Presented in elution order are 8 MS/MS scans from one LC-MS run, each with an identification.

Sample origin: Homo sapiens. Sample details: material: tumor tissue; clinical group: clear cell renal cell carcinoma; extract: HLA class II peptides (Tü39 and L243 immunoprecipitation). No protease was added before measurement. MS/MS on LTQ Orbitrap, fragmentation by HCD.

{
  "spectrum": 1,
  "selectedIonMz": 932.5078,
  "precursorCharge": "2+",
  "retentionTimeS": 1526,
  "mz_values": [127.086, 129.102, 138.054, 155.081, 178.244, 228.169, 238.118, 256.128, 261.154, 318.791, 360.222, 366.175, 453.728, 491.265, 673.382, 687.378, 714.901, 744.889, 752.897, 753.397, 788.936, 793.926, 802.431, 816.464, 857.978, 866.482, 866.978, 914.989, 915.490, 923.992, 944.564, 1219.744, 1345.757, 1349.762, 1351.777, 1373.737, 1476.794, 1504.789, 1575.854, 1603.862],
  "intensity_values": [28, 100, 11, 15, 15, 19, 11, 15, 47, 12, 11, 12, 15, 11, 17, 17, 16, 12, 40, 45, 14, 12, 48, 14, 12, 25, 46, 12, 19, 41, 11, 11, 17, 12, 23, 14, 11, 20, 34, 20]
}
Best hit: GPTQEFKKRTTVMVKN 90%
Theoretical neutral mass: 1863.0037 Da
Share of listed intensity explained: 64%
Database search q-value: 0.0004
Taxon: Homo sapiens
Observed mass: 1863.001 Da
Order not shown by the fragments: G1-P2, Q4-E5, F6-V12
Fragment assignments:
y2: 261.154
y3: 360.222
y4: 491.265
y11: 1351.777
b2: 155.081
b3: 256.128
b12: 1373.737
b12^2+: 687.378
b13: 1504.789
b13^2+: 752.897
b14: 1603.862
b14^2+: 802.431
b15^2+: 866.482
b3-18: 238.118
b4-18: 366.175
a2: 127.086
a12: 1345.757
a13: 1476.794
a14: 1575.854
p-17^2+: 923.992
VK internal: 228.169
b13^2+ isotope: 753.397
b15^2+ isotope: 866.978

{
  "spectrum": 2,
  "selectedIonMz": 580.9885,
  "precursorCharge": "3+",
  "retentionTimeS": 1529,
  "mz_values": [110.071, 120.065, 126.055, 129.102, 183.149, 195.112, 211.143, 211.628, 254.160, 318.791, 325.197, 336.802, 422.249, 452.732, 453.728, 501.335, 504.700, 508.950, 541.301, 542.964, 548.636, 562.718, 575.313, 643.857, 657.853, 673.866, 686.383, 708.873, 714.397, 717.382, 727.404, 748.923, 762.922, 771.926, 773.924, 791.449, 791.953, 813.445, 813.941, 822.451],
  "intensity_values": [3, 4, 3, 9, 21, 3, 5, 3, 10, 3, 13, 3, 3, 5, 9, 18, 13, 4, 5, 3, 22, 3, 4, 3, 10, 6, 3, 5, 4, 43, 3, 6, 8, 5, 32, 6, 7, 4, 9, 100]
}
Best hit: PPISGGGYRARPAKAAAT 90%
Theoretical neutral mass: 1739.9431 Da
Share of listed intensity explained: 66%
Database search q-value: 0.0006
Taxon: Homo sapiens
Observed mass: 1739.944 Da
Order not shown by the fragments: G5-A17
Fragment assignments:
y1: 120.065
y14^2+: 673.866
y15^2+: 717.382
y16^2+: 773.924
y17^2+: 822.451
y17^3+: 548.636
b2: 195.112
y15-17^2+: 708.873
y17-18^2+: 813.445
y17-17^2+: 813.941
p-17^3+: 575.313
PI-28 internal: 183.149
PI internal: 211.143
RP internal: 254.160
ARP internal: 325.197

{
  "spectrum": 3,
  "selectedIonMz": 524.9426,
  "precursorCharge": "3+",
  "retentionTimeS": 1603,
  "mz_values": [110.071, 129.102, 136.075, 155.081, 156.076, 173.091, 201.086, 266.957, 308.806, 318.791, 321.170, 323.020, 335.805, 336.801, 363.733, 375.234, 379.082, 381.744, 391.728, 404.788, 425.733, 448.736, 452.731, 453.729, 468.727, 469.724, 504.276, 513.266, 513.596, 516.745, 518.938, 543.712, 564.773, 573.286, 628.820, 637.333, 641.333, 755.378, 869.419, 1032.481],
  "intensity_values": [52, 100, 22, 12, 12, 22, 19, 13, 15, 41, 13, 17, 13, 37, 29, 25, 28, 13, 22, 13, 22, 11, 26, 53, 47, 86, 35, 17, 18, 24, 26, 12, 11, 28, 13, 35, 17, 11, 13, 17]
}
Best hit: EAVKLYNNHEIRS 99%
Theoretical neutral mass: 1571.8056 Da
Share of listed intensity explained: 37%
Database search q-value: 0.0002
Taxon: Homo sapiens
Observed mass: 1571.806 Da
Order not shown by the fragments: E1-A2, I11-S13
Fragment assignments:
y3: 375.234
y4: 504.276
y5: 641.333
y5^2+: 321.170
y6: 755.378
y7: 869.419
y8: 1032.481
y8^2+: 516.745
y9^2+: 573.286
y10^2+: 637.333
b2: 201.086
y9-17^2+: 564.773
y10-17^2+: 628.820
a2: 173.091
p-18^3+: 518.938
imm(H): 110.071
imm(Y): 136.075

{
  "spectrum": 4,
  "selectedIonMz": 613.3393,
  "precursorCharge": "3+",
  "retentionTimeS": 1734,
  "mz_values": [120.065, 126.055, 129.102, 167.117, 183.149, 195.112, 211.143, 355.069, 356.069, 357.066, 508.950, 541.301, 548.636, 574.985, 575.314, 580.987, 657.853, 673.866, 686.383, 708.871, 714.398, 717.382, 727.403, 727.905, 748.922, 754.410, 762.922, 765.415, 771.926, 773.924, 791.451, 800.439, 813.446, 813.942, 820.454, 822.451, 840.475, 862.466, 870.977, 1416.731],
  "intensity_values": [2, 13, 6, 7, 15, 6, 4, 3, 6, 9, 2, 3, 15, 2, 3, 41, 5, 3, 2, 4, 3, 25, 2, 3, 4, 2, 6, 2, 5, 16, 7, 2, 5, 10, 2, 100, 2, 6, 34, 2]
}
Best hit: PPPISGGGYRARPAKAAAT 90%
Theoretical neutral mass: 1836.9959 Da
Share of listed intensity explained: 76%
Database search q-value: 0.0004
Taxon: Homo sapiens
Observed mass: 1836.996 Da
Order not shown by the fragments: G6-A18
Fragment assignments:
y1: 120.065
y14^2+: 673.866
y15^2+: 717.382
y16^2+: 773.924
y17^2+: 822.451
y17^3+: 548.636
y18^2+: 870.977
y18^3+: 580.987
b2: 195.112
y15-17: 1416.731
y15-17^2+: 708.871
y16-17^2+: 765.415
y17-18^2+: 813.446
y17-17^2+: 813.942
y18-17^2+: 862.466
a2: 167.117
PI-28 internal: 183.149
PI internal: 211.143

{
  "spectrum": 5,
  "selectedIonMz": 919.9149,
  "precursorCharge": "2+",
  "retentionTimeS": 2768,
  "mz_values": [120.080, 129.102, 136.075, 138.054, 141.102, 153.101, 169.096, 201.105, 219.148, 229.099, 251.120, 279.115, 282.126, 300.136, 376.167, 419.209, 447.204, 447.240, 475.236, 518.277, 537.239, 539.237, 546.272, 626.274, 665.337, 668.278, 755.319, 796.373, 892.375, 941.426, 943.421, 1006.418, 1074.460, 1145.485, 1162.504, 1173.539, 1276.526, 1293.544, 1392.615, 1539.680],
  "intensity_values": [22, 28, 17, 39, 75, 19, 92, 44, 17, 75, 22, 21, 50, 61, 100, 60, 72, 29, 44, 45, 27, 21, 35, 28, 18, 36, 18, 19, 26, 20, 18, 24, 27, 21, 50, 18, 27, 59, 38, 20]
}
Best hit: APMFVMGVNHEKYDNS 99%
Theoretical neutral mass: 1837.8127 Da
Share of listed intensity explained: 77%
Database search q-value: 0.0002
Taxon: Homo sapiens
Observed mass: 1837.815 Da
Order not shown by the fragments: A1-P2, G7-V8, K12-S16
Fragment assignments:
y5: 626.274
y6: 755.319
y7: 892.375
y8: 1006.418
y10: 1162.504
y11: 1293.544
y12: 1392.615
y13: 1539.680
b2: 169.096
b3: 300.136
b4: 447.204
b5: 546.272
y10-17: 1145.485
y11-17: 1276.526
b3-18: 282.126
a2: 141.102
a4: 419.209
a5: 518.277
PM-28 internal: 201.105
PM internal: 229.099
MF-28 internal: 251.120
MF internal: 279.115
PMF internal: 376.167
PMFV internal: 475.236
imm(F): 120.080
imm(Y): 136.075

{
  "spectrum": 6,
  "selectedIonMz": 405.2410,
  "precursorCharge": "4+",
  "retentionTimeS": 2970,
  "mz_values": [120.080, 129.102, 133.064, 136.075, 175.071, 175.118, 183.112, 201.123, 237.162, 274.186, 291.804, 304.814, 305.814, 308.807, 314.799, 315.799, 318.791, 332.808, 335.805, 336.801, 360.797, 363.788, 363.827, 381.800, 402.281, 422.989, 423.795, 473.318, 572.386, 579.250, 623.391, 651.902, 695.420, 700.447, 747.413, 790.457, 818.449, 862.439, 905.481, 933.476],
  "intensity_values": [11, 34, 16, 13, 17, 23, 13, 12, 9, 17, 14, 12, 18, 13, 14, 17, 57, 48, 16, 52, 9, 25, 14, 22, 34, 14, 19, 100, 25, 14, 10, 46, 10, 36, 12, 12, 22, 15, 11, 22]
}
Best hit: LDSGYRILGAVAKVR 99%
Theoretical neutral mass: 1616.9362 Da
Share of listed intensity explained: 37%
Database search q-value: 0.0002
Taxon: Homo sapiens
Observed mass: 1616.935 Da
Order not shown by the fragments: L1-D2, Y5-L8, G9-A10
Fragment assignments:
y1: 175.118
y2: 274.186
y3: 402.281
y4: 473.318
y4^2+: 237.162
y5: 572.386
y7: 700.447
y11^2+: 623.391
y12^2+: 651.902
y13^2+: 695.420
a2: 201.123
imm(Y): 136.075

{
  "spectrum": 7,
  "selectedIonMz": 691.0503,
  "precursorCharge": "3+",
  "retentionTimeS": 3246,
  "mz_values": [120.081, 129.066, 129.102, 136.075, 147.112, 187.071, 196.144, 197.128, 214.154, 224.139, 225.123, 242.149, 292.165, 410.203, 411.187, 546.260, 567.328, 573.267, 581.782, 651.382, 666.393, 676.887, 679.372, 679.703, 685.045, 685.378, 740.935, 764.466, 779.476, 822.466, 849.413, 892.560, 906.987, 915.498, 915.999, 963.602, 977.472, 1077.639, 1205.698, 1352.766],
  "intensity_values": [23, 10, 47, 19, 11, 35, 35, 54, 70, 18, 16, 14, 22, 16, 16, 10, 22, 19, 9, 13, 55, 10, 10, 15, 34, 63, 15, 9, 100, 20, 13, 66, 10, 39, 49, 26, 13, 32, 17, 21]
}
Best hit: QLGEYKFQNALLVRYTK 99%
Theoretical neutral mass: 2070.1262 Da
Share of listed intensity explained: 87%
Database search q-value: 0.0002
Taxon: Homo sapiens
Observed mass: 2070.129 Da
Order not shown by the fragments: Q1-L2, G3-E4, R14-T16
Fragment assignments:
y1: 147.112
y4: 567.328
y5: 666.393
y6: 779.476
y7: 892.560
y8: 963.602
y9: 1077.639
y10: 1205.698
y11: 1352.766
y11^2+: 676.887
y12^2+: 740.935
y13^2+: 822.466
y15^2+: 915.498
b2: 242.149
y1-18: 129.102
y15-17^2+: 906.987
b2-18: 224.139
b2-17: 225.123
b4-18: 410.203
b4-17: 411.187
b5-18: 573.267
b7-17: 849.413
b8-17: 977.472
b9-17^2+: 546.260
b10-17^2+: 581.782
a2: 214.154
p-18^3+: 685.045
p-17^3+: 685.378
GE internal: 187.071
YK internal: 292.165
imm(F): 120.081
imm(Y): 136.075
y15^2+ isotope: 915.999

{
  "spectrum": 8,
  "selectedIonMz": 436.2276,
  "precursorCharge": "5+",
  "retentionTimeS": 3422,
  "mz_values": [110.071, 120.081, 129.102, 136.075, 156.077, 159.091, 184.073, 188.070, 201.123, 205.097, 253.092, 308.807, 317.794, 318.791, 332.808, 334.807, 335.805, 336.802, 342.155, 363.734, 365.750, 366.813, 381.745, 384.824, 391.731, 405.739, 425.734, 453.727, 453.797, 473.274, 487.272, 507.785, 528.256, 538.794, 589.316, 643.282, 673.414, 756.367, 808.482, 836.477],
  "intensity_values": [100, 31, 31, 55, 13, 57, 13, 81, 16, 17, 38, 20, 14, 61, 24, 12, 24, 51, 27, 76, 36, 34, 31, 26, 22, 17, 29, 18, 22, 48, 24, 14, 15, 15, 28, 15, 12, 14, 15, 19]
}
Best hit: LDHKFDLMYAKRAFVHW 90%
Theoretical neutral mass: 2176.1040 Da
Share of listed intensity explained: 31%
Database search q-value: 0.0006
Observed mass: 2176.102 Da
Order not shown by the fragments: L1-D6, L7-M8, A10-V15
Fragment assignments:
y1: 205.097
y2: 342.155
y8^2+: 507.785
y9^2+: 589.316
b6: 756.367
a2: 201.123
DHKF internal: 528.256
imm(H): 110.071
imm(F): 120.081
imm(Y): 136.075
imm(W): 159.091